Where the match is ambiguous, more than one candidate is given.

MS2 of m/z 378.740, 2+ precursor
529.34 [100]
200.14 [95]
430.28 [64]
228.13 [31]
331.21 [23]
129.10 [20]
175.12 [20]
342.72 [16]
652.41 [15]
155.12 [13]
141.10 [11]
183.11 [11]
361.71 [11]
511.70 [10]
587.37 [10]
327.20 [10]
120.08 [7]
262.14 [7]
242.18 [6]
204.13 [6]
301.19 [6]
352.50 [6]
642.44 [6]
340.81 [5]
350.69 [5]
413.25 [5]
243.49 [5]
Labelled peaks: [(529.34, "y5"), (200.14, "a2"), (430.28, "y4"), (228.13, "b2"), (331.21, "y3"), (175.12, "y1"), (327.20, "b3")]
Top hit: NLVVGVR (prob. 98%)
Formula: C33H61N11O9; Calculated monoisotopic mass: 755.4654 Da; Backbone bonds with an ion: 4 of 6; Neutral mass: 755.465 Da; Stretches of unproven order: N1-L2, G5-V6

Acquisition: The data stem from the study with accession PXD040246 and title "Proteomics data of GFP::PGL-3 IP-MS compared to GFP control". Source organism: Caenorhabditis elegans. The sample: material: embryos; treatment: heat stress (26 °C); extract: GFP-Trap immunoprecipitation. Enzyme: trypsin. Recorded with HCD fragmentation (instrument: Orbitrap Exploris 480).